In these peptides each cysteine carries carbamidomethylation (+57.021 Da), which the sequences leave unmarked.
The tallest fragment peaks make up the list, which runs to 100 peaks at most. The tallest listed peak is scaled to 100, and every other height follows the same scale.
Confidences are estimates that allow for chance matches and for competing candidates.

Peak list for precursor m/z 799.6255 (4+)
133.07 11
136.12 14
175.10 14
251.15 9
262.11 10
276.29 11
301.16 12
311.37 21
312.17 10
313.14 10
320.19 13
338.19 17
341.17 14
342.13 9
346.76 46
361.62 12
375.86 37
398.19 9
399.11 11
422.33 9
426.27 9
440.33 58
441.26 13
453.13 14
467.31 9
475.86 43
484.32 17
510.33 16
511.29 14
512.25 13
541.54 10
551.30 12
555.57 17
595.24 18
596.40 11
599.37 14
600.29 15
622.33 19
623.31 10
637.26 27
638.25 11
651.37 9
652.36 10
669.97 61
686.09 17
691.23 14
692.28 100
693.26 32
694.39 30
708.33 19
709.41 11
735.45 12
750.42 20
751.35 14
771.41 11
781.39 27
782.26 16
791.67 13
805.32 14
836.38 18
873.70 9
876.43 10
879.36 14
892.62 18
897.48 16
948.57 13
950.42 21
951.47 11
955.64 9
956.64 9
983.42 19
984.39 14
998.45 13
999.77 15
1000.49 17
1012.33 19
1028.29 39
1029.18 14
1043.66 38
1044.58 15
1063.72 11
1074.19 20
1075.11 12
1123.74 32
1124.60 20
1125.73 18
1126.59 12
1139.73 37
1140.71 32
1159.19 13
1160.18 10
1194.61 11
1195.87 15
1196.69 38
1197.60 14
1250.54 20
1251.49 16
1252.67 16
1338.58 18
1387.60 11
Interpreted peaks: none
Putative peptide: unidentified
Measured neutral mass: 3194.473 Da

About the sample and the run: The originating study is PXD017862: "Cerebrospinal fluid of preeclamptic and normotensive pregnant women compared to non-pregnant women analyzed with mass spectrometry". Organism: Homo sapiens. Conditions of this sample: material: cerebrospinal fluid. Digest: trypsin. Recorded with HCD fragmentation (instrument: Orbitrap Fusion Lumos). Fragment tolerance: 0.5 m/z.